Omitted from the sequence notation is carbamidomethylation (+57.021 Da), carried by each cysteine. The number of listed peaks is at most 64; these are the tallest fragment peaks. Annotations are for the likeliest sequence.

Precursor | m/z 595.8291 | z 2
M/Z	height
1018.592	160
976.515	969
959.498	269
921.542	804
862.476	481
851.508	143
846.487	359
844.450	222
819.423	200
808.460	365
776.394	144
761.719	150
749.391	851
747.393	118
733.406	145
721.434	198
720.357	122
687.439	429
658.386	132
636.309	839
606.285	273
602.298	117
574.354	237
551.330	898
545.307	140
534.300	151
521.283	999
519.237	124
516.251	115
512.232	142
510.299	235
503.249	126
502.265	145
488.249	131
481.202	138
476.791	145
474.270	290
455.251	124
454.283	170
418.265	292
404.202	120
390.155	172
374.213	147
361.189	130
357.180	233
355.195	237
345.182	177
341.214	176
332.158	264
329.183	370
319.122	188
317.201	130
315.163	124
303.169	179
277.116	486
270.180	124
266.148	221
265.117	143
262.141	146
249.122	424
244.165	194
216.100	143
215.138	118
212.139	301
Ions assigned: 374.213 y4, 521.283 y5 +F, 636.309 y6 +D, 749.391 y7 +I, 862.476 y8 +L, 976.515 y9 +N, 545.307 y10^2 +I, 215.138 b2 +TI, 329.183 b3 +N, 959.498 y9-NH3
Sequences that fit:
#1 TINLIDFGAAR - 99%
Modified residues: none | Molecular formula: C53H87N15O16 | Measured neutral mass: 1189.644 Da | Residues whose order the peaks leave open: G8-R11
Probable co-eluting peptide: GIPAYLGVLGTK/2 at m/z 594.85, with 418.265 y4, 502.265 b5, 574.354 y6, 687.439 y7, 921.542 y9, 1018.592 y10

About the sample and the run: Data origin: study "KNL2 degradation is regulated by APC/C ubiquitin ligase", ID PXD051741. The sample was prepared from Arabidopsis thaliana. Sample conditions: extract: IgG bead affinity purification, in-gel tryptic digest. The protein sample was treated with trypsin for digestion. Instrument of acquisition: maXis.